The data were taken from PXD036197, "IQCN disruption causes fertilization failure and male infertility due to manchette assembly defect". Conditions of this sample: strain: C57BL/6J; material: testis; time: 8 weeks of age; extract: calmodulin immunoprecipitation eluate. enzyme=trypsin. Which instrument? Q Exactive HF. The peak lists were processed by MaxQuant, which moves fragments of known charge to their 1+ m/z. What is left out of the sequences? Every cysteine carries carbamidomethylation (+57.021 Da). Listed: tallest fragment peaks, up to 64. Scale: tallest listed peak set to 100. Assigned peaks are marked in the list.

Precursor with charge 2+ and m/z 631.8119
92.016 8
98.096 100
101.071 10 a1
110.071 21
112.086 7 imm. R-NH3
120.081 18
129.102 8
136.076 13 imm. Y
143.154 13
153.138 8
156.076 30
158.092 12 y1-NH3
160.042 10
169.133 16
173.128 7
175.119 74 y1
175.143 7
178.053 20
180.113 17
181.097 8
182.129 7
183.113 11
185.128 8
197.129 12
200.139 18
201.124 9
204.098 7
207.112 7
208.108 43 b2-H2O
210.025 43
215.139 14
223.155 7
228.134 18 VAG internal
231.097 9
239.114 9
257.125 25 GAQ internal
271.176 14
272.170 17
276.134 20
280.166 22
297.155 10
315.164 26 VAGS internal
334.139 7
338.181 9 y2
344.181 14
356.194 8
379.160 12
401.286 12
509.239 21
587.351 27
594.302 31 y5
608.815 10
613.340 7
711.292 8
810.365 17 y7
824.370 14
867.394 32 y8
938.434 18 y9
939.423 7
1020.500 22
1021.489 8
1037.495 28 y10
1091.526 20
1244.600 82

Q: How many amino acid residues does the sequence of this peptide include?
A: Its length is 12 residues.

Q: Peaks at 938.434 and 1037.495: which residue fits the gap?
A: Gap 99.061: valine (V), residue mass 99.068.

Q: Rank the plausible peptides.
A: QPVAGSEGAQYR
Estimated probability: 0.99
Alternative assignments: n/a

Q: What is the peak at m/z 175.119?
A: m/z 175.119: y1, the last residue (R), charge 1+.

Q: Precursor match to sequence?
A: Calculated m/z 631.8098 implies an error of +3.3 ppm.

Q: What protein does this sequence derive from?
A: Testin (Tes, P47226), residues 140 to 151.